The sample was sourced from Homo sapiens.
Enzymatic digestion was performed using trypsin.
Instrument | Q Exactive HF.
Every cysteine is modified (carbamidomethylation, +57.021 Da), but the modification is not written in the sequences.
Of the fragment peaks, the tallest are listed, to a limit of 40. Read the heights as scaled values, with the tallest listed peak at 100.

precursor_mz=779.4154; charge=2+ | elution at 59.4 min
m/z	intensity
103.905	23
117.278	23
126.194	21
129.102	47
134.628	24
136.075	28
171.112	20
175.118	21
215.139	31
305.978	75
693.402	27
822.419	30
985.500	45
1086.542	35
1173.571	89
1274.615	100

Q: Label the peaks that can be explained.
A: [(175.12, "y1"), (693.40, "y5"), (822.42, "y6"), (985.50, "y7"), (1086.54, "y8"), (1173.57, "y9"), (1274.62, "y10"), (171.11, "b2"), (215.14, "int IT"), (136.08, "immonium Y")]

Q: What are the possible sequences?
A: LGITSTYEYLELR
Confidence: secure
Alternatives: none

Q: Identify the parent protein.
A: Sodium-coupled monocarboxylate transporter 1 (SLC5A8, Q8N695), residues 110 to 122.

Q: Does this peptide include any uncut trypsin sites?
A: Count: 0.

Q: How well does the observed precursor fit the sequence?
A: Calc. m/z 779.4116, error +4.9 ppm.